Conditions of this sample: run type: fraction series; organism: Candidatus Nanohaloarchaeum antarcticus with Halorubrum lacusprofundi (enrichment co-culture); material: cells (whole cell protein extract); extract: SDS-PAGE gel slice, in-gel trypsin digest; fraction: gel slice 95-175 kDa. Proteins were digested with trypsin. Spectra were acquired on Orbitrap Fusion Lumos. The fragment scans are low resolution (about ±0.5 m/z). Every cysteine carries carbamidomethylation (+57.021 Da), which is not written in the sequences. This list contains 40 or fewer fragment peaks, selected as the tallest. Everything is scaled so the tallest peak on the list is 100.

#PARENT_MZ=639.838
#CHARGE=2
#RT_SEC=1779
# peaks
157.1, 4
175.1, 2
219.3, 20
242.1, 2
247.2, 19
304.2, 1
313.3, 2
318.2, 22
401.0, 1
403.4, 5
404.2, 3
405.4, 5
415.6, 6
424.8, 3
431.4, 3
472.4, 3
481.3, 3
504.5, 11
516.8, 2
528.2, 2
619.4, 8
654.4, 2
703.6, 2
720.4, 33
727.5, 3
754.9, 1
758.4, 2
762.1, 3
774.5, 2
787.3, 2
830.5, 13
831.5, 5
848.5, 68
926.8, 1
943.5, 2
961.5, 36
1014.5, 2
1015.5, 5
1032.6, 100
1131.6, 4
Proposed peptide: FVAIQTDVTER
Confidence: 99%
Explained intensity: 91%
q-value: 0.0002
Peak annotations: {"y_1": 175.1, "y_2": 304.2, "y_3": 405.4, "y_4": 504.5, "y_5": 619.4, "y_6": 720.4, "y_7": 848.5, "y_7^2": 424.8, "y_8": 961.5, "y_8^2": 481.3, "y_9": 1032.6, "y_10": 1131.6, "b_2": 247.2, "b_3": 318.2, "b_4": 431.4, "y_1-H2O": 157.1, "y_7-H2O": 830.5, "y_8-H2O": 943.5, "y_8-H2O^2": 472.4, "y_9-H2O": 1014.5, "y_9-NH3": 1015.5, "b_7-NH3": 758.4, "a_2": 219.3, "a_4": 403.4}